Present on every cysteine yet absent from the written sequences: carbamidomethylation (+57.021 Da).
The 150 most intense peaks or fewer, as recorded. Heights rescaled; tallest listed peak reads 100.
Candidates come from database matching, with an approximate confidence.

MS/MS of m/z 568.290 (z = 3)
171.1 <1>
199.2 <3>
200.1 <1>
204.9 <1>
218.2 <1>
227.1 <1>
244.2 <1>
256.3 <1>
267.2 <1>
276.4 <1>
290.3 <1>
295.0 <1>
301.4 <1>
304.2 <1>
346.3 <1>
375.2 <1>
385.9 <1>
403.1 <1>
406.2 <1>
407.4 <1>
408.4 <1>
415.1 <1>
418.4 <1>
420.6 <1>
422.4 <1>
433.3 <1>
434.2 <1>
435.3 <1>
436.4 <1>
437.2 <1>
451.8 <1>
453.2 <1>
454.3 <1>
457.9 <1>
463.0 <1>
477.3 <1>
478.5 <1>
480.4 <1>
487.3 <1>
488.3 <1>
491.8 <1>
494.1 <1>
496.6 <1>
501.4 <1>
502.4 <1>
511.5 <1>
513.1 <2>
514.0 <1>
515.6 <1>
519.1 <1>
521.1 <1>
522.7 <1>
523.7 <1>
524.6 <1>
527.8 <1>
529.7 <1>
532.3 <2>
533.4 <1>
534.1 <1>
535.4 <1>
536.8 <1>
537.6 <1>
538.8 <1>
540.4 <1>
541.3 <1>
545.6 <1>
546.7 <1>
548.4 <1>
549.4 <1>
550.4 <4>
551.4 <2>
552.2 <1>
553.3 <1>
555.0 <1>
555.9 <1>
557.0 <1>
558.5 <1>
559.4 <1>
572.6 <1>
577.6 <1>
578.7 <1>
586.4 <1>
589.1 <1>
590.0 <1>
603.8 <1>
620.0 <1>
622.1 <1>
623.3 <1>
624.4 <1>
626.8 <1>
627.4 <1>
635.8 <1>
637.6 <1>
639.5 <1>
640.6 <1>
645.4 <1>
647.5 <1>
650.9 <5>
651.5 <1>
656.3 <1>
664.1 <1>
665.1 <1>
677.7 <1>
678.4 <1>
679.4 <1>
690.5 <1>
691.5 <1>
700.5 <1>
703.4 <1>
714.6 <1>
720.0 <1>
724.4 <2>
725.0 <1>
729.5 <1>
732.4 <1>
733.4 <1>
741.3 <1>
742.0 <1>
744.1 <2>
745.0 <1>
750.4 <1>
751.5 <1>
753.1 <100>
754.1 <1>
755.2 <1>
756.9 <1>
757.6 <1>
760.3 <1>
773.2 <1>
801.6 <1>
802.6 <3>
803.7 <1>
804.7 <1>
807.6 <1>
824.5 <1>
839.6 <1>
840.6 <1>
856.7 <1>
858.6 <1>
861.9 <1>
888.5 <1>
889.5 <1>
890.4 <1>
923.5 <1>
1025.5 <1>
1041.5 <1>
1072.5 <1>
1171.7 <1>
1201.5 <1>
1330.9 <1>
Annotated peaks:
| m/z | ion |
|---|---|
| 199.2 | b2 |
| 550.4 | b5 |
| 551.4 | b5+i |
| 650.9 | y10²⁺ |
| 724.4 | y11²⁺ |
| 753.1 | y12²⁺ |
| 802.6 | y13²⁺ |
ID: VVGFFQHDQLVEER - 99%
Molecular formula: C77H115N21O23
Explained intensity: 72%
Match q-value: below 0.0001
Observed mass: 1701.848 Da

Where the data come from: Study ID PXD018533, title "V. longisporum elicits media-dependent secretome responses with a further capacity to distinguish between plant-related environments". organism=Verticillium longisporum. Protease: trypsin. Data were collected with CID fragmentation on LTQ Orbitrap Velos. Fragment masses are of low resolution, good to about 0.5 m/z.